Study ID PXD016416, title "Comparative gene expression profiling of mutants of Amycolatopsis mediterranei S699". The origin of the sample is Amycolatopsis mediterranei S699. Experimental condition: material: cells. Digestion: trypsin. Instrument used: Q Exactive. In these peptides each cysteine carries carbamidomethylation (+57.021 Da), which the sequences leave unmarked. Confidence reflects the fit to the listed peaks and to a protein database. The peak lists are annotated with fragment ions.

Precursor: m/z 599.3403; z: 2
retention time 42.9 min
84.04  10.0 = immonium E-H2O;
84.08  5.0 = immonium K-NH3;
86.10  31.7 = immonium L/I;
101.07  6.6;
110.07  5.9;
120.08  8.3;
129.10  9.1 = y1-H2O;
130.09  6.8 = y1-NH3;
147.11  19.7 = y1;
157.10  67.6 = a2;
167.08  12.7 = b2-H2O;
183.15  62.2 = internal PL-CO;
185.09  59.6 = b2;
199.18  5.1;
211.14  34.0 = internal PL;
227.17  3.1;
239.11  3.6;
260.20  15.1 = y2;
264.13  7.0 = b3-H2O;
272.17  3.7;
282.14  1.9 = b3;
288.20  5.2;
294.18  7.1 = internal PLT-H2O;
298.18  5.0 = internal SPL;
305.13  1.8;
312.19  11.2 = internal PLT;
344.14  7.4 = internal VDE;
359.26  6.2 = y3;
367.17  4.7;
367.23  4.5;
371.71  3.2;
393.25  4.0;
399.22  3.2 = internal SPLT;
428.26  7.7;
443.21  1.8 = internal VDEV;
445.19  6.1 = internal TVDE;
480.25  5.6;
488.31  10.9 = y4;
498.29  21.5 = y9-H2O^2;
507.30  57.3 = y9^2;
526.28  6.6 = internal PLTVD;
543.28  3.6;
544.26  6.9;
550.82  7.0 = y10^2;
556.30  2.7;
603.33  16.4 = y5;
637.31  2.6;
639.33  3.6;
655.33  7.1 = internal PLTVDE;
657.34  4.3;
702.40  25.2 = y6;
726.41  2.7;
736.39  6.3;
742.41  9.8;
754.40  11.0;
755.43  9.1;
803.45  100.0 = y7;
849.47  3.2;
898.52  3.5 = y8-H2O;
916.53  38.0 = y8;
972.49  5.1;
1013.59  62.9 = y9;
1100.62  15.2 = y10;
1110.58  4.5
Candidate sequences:
1. PSPLTVDEVLK | 90%
Modified residues: none; Monoisotopic mass: 1196.6653 Da; Matched intensity: 84%; Backbone bonds with an ion: 10 of 10